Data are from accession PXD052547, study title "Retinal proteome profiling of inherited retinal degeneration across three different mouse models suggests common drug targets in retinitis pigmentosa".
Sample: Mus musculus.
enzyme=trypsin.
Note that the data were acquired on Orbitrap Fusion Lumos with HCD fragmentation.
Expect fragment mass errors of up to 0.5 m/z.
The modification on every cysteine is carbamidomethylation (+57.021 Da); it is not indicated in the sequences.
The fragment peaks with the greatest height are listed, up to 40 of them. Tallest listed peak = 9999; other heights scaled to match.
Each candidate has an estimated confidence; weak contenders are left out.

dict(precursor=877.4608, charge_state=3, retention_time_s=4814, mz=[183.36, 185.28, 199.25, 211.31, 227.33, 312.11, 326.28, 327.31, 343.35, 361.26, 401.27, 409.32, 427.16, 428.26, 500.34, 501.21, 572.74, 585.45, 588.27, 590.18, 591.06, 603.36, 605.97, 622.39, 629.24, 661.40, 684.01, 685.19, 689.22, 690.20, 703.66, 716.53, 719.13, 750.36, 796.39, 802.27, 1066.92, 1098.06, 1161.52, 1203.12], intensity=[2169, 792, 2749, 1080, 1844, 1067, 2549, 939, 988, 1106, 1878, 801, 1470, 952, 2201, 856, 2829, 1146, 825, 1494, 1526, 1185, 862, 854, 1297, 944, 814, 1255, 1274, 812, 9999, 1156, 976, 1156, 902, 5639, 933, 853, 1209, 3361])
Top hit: LLPLDTYVESPAAVMDLVPSDKEK - 90%
Modifications: none
Elemental formula: C118H192N26O39S
Mass error: +1.7 ppm
Explained intensity: 35%
Backbone bonds with an ion: 4 of 23
Protein: Fucose mutarotase (Fuom, Q8R2K1)
Residues: 65-88
Species: Mus musculus
Observed mass: 2629.361 Da
Explained peaks: [(703.66, "y_6"), (802.27, "y_7 or y_22³⁺"), (199.25, "a_2"), (227.33, "b_2"), (1161.52, "y_10"), (750.36, "y_14²⁺"), (588.27, "y_5-H2O")]